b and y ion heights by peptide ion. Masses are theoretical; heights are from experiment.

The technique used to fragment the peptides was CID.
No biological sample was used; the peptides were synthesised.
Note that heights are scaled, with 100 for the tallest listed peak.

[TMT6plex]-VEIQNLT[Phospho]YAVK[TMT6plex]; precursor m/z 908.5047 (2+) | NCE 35
'329.239','12' [b1+]|'376.276','40' [y1+]|'458.281','29' [b2+]|'475.344','25' [y2+]|'546.381','29' [y3+]|
'571.365','23' [b3+]|'699.424','23' [b4+]|'709.445','100' [y4+]|'813.467','33' [b5+]|'890.459','18' [y5+]|
'926.551','24' [b6+]|'1003.543','3' [y6+]|'1117.586','10' [y7+]|'1270.628','2' [b8+]|'1341.665','13' [b9+]|
'1358.728','7' [y9+]|'1440.734','18' [b10+]|'1487.771','5' [y10+]

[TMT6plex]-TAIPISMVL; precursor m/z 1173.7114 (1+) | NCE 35
'331.218','1' [b1+]|'402.255','21' [b2+]|'515.339','77' [b3+]|'612.392','4' [b4+]|'659.380','12' [y6+]|
'725.476','24' [b5+]|'772.464','3' [y7+]|'812.508','19' [b6+]|'943.548','44' [b7+]|'1042.617','100' [b8+]

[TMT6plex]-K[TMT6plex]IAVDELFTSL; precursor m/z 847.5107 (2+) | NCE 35
'320.182','1' [y3+]|'467.250','2' [y4+]|'493.326','66' [b5++]|'557.847','54' [b6++]|'580.334','2' [y5+]|
'587.428','9' [b1+]|'614.389','80' [b7++]|'687.924','97' [b8++]|'700.512','22' [b2+]|'709.377','4' [y6+]|
'738.447','100' [b9++]|'771.549','5' [b3+]|'781.963','54' [b10++]|'824.404','5' [y7+]|'870.618','8' [b4+]|
'923.472','1' [y8+]|'985.645','16' [b5+]|'1107.593','1' [y10+]|'1114.687','8' [b6+]|'1227.771','15' [b7+]|
'1374.840','9' [b8+]

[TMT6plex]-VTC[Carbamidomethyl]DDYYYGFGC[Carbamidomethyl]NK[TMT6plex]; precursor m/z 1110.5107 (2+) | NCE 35
'329.239','5' [b1+]|'376.276','6' [y1+]|'430.286','5' [b2+]|'490.319','6' [y2+]|'590.317','5' [b3+]|
'650.349','6' [y3+]|'705.344','51' [b4+]|'707.371','28' [y4+]|'820.371','100' [b5+]|'854.439','15' [y5+]|
'911.461','60' [y6+]|'983.434','26' [b6+]|'1074.524','43' [y7+]|'1146.497','32' [b7+]|'1237.587','26' [y8+]|
'1309.561','27' [b8+]|'1366.582','11' [b9+]|'1400.651','73' [y9+]|'1513.651','13' [b10+]|'1515.678','40' [y10+]|
'1570.672','5' [b11+]|'1630.704','5' [y11+]|'1730.703','3' [b12+]|'1790.735','6' [y12+]|'1844.746','5' [b13+]|
'1891.783','17' [y13+]

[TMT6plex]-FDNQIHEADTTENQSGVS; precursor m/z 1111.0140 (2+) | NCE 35
'492.266','11' [b2+]|'591.273','1' [y6+]|'606.308','3' [b3+]|'650.312','3' [b9++]|'720.316','1' [y7+]|
'734.367','15' [b4+]|'744.334','1' [y14++]|'751.360','3' [b11++]|'808.363','3' [y15++]|'815.881','3' [b12++]|
'821.364','1' [y8+]|'847.451','27' [b5+]|'872.902','12' [b13++]|'922.411','5' [y9+]|'936.932','51' [b14++]|
'980.448','11' [b15++]|'984.510','32' [b6+]|'1008.958','23' [b16++]|'1037.438','8' [y10+]|'1058.493','100' [b17++]|
'1113.553','7' [b7+]|'1184.590','17' [b8+]|'1237.518','1' [y12+]|'1299.617','21' [b9+]|'1374.577','9' [y13+]|
'1400.664','8' [b10+]|'1487.661','3' [y14+]|'1501.712','3' [b11+]|'1630.755','13' [b12+]|'1729.762','4' [y16+]|
'1744.798','3' [b13+]|'1844.789','1' [y17+]

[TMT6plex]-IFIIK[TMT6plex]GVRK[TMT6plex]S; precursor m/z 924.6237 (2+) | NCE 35
'343.254','13' [b1+]|'463.308','8' [y2+]|'490.323','100' [b2+]|'537.378','2' [b5++]|'565.889','3' [b6++]|
'566.882','2' [y6++]|'603.407','27' [b3+]|'615.423','7' [b7++]|'619.409','13' [y3+]|'623.424','6' [y7++]|
'679.966','6' [y8++]|'693.474','10' [b8++]|'716.491','11' [b4+]|'718.477','10' [y4+]|'753.500','26' [y9++]|
'775.499','37' [y5+]|'872.102','82' [b9++]|'1073.749','14' [b5+]|'1130.770','12' [b6+]|'1132.757','20' [y6+]|
'1229.839','17' [b7+]|'1245.841','19' [y7+]|'1358.925','18' [y8+]|'1385.940','7' [b8+]|'1505.993','22' [y9+]